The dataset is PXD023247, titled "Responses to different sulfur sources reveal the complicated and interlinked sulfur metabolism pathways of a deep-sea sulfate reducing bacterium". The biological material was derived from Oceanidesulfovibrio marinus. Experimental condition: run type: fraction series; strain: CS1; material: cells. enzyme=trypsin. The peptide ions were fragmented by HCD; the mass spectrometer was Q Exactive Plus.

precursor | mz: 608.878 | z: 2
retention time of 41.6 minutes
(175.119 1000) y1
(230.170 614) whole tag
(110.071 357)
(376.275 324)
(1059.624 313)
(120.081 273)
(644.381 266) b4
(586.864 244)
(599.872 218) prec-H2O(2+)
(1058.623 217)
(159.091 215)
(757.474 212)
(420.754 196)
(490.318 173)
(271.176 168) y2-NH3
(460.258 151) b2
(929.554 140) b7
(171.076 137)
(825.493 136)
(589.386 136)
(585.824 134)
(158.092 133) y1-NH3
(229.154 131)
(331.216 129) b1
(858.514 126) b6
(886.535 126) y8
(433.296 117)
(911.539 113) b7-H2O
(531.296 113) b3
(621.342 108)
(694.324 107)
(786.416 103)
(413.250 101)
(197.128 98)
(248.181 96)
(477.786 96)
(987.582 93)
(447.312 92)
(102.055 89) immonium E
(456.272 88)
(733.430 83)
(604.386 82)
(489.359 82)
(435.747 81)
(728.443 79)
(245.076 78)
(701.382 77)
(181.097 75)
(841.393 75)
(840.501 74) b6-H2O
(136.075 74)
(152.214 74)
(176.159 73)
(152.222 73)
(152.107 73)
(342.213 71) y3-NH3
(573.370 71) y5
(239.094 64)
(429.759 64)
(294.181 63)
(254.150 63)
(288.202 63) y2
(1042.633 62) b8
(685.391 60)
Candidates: {"(+229.16)-TEALLTALR": 0.99}
Mods: a TMT 6/10/11-plex tag on the N-terminus
Chemical formula: C51[13C]4H98N13[15N]O16
Calculated monoisotopic mass: 1215.7390 Da
Bonds covered: 7 of 8
Observed mass: 1215.741 Da
Residues whose order the peaks leave open: L5-T6